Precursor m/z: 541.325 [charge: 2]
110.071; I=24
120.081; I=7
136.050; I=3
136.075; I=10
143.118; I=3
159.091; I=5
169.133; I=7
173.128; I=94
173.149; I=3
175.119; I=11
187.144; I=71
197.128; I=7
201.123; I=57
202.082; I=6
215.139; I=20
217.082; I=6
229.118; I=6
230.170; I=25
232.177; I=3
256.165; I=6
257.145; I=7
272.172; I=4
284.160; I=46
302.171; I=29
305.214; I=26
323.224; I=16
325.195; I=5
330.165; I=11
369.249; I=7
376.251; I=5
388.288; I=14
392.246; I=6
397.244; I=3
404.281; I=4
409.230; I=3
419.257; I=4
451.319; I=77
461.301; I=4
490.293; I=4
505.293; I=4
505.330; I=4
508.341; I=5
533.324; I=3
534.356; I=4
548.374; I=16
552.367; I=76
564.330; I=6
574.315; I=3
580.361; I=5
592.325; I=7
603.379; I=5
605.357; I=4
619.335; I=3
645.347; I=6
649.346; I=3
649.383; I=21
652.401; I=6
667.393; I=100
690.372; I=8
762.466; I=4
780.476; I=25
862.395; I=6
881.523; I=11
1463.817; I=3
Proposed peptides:
1. SLTLDTK(tmtpro), probability 99%
Monoisotopic mass: 1080.6351 Da; Matched intensity: 70%; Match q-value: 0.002; From protein: Leukotriene A-4 hydrolase (Lta4h, P24527); Position in protein: 52-58; Protein's organism: Mus musculus
Peak annotations: 173.128: a2, 187.144: internal LT-CO, 197.128: internal LT-H2O, 201.123: b2, 215.139: internal LT, 217.082: internal DT, 229.118: internal LD, 284.160: b3-H2O, 302.171: b3, 305.214: whole tag, 330.165: internal TLD, 397.244: b4-H2O, 451.319: y1, 534.356: y2-H2O, 552.367: y2, 649.383: y3-H2O, 667.393: y3, 762.466: y4-H2O, 780.476: y4, 881.523: y5

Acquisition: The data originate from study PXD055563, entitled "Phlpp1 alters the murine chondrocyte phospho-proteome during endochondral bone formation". Species sampled: Mus musculus. Conditions of this sample: material: chondrocytes; extract: total protein (unenriched); fraction: 09. Enzyme: trypsin. What were the spectra measured on? Orbitrap Fusion Lumos.